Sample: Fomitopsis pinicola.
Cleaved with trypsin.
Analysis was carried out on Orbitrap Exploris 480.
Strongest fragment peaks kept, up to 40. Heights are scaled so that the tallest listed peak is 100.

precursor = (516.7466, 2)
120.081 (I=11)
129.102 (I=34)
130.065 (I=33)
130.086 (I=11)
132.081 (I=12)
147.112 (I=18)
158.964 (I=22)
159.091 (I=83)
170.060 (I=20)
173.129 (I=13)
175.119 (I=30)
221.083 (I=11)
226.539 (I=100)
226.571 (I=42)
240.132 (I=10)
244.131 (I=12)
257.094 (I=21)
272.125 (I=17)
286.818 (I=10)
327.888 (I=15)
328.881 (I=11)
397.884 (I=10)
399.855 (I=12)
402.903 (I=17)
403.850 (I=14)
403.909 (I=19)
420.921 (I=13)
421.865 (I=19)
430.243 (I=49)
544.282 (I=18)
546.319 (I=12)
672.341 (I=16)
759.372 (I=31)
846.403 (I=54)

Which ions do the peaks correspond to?
imm. W (159.091); y8 (846.403); y4 (430.243); y7 (759.372); y1 (175.119); y5 (544.282); y6 (672.341)

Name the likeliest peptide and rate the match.
WSSQNPTGR (prob. 0.99)